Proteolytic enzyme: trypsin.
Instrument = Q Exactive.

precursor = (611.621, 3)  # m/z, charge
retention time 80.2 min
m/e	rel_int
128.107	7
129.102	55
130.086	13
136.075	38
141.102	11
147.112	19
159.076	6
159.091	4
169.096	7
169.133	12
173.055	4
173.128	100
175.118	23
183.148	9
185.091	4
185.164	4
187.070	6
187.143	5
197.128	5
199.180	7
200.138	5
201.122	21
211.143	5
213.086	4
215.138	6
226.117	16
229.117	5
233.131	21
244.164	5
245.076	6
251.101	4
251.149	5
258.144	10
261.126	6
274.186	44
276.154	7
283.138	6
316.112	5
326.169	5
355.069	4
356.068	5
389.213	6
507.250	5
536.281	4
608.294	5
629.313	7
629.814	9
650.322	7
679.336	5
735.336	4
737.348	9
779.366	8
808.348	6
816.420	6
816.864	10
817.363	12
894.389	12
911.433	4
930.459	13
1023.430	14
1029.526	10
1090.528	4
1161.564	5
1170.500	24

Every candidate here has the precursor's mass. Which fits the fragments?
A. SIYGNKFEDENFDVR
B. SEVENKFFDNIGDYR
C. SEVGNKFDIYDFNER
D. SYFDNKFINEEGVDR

A; SIYGNKFEDENFDVR.

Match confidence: 0.99
Annotation: immonium Y = 136.075; a2 = 173.128; y1 = 175.118; b2 = 201.122; internal-ED = 245.076; y2 = 274.186; y3 = 389.213; y4 = 536.281; y5 = 650.322; y12++ = 735.336; y6 = 779.366; y13-NH3++ = 808.348; y13++ = 816.864; y13++ iso1 = 817.363; y7 = 894.389; y8 = 1023.430; y9 = 1170.500